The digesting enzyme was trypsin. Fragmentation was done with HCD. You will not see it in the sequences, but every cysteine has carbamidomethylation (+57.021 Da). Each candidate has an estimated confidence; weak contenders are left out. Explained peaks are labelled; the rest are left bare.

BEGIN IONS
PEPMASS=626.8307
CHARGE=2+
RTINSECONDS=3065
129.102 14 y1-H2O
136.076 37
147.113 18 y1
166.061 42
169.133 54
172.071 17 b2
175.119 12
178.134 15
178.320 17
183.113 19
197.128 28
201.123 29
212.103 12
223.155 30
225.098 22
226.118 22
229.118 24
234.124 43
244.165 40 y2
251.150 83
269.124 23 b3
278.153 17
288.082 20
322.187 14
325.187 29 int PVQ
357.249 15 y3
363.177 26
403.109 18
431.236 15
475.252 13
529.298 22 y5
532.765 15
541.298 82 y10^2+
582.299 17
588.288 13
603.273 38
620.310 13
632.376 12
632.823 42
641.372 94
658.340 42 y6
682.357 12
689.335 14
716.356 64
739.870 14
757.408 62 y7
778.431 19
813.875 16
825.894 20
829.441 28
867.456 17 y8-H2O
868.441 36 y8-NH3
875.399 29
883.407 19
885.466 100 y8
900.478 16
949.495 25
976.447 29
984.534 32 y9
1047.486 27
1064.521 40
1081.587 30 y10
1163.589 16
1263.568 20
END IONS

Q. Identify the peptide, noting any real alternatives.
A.
1. GNPVQVEGDLPK	firm, 99%

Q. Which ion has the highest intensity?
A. At m/z 885.466: y8, corresponding to the last 8 residues (QVEGDLPK), charge 1+.

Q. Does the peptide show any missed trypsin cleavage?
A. The peptide contains none.

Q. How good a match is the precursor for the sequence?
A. theoretical_mz=626.8302; error=+0.7 ppm.

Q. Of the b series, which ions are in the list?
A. b2 and b3.